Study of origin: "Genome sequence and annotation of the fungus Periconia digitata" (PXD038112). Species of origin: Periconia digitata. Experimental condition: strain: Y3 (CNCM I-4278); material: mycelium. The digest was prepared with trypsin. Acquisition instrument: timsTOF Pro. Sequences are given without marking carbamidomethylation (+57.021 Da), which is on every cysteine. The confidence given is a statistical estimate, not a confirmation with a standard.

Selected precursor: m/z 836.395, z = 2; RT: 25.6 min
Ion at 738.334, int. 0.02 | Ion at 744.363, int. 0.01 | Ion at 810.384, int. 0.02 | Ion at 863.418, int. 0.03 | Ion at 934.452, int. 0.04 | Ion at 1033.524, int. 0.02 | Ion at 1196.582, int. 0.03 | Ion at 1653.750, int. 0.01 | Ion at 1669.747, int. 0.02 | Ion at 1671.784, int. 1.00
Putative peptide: SPSGFYVASGDVSGSVR (0.90)
Elemental formula: C72H110N20O26 | Theoretical neutral mass: 1670.7900 Da | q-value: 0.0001 | Taxon: Periconia digitata | Stretches of unproven order: S1-P2, S3-F5, S9-R17
Peak identities: 738.334: b(7); 744.363: y(15)++; 863.418: y(9); 934.452: y(10); 1033.524: y(11); 1196.582: y(12); 1671.784: parent